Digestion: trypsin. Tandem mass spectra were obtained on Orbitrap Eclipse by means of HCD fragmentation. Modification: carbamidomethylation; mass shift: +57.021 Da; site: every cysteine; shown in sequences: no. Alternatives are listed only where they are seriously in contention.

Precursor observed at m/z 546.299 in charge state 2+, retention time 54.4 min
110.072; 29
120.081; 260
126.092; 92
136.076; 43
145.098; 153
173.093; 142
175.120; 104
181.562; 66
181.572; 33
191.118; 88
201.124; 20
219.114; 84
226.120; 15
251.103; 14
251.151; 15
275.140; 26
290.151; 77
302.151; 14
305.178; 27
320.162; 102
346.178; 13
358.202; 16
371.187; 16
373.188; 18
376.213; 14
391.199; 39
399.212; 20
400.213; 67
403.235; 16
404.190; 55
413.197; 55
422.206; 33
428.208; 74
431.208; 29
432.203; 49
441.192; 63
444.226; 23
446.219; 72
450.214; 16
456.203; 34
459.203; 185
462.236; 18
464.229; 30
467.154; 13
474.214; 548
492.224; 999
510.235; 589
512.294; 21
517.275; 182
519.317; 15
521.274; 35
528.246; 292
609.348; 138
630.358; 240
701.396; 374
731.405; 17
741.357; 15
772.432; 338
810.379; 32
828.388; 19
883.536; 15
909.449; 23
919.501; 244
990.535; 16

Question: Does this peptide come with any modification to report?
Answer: Modifications to report: none.

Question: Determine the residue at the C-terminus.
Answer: Arginine, R.

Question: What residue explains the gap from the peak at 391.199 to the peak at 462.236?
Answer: For a gap of 71.037, the match is alanine (A), with residue mass 71.037.

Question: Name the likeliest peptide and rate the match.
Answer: TAFAALINDR
Conf.: firm, 99%

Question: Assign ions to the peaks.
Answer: 175.120: y1, 404.190: y3, 517.275: y4, 630.358: y5, 701.396: y6, 772.432: y7, 919.501: y8, 990.535: y9, 173.093: b2, 320.162: b3, 391.199: b4, 462.236: b5, 302.151: b3-H2O, 373.188: b4-H2O, 444.226: b5-H2O, 145.098: a2, 290.151: int. AFA, 403.235: int. FAAL, 120.081: immonium F

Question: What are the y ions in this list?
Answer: y1, y3, y4, y5, y6, y7, y8 and y9.